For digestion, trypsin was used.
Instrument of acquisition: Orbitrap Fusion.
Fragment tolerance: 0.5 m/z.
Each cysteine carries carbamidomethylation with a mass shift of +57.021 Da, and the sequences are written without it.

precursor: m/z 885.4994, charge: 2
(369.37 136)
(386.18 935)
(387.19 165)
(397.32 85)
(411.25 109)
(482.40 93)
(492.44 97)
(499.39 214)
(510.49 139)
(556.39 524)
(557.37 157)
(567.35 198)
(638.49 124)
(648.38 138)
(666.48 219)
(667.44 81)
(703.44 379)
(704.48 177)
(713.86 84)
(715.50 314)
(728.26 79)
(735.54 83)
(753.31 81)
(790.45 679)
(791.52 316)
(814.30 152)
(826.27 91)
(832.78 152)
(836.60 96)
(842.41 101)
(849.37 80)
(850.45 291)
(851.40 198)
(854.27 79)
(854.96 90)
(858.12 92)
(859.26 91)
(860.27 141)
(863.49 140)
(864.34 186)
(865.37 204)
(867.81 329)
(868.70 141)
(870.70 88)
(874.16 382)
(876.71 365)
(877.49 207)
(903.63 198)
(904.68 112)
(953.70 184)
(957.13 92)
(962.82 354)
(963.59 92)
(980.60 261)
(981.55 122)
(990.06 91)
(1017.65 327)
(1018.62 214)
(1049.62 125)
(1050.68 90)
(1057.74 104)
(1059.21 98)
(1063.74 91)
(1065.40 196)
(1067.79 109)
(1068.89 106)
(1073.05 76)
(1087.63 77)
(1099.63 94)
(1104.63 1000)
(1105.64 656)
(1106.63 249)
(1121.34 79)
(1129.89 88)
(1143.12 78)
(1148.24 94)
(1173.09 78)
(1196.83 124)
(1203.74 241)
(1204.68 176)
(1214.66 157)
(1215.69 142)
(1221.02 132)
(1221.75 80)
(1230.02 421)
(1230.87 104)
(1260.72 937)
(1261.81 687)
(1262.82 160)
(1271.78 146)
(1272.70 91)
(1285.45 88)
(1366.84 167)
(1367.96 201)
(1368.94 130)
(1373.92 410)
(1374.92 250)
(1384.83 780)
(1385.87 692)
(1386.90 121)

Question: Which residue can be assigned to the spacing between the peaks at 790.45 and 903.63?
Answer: It works out to 113.18, which fits leucine or isoleucine (L/I) (residue mass 113.08).

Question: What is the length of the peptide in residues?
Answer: Length: 17 residues.

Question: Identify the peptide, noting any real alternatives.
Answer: VPTVLGVSNISFGLPNR 0.99

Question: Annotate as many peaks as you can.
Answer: 1104.63 y10; 1260.72 y12; 386.18 y3; 1384.83 b14; 1385.87 b14 M+1; 1261.81 y12 M+1; 790.45 y7; 1105.64 y10 M+1; 556.39 y5; 1373.92 y13; 703.44 y6; 876.71 precursor-18(2+); 1017.65 y9; 791.52 y7 M+1; 980.60 b10; 1374.92 y13 M+1; 1203.74 y11; 666.48 b7; 499.39 y4; 1018.62 y9 M+1; 903.63 y8; 567.35 b6; 704.48 y6 M+1; 1204.68 y11 M+1; 1366.84 b14-18; 387.19 y3 M+1; 557.37 y5 M+1; 1214.66 b12; 1271.78 b13; 1215.69 b12 M+1; 510.49 b5; 648.38 b7-18; 1049.62 b11-18; 638.49 a7; 981.55 b10 M+1; 904.68 y8 M+1; 492.44 b5-18; 482.40 a5; 1272.70 b13 M+1; 397.32 b4; 735.54 b8-18; 667.44 b7 M+1; 1087.63 y10-17

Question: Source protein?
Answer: Methionine synthase (PTZ04_04110, A0ABT5UKW4), residues 503 to 519; the same sequence is also encoded elsewhere (other genes: 1).

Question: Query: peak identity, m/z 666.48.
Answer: m/z: 666.48 | Ion: b7 | Description: the first 7 residues (VPTVLGV), charge 1+

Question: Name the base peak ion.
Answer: The ion y10 gives the peak at m/z 1104.63; it corresponds to the last 10 residues (SNISFGLPNR), charge 1+.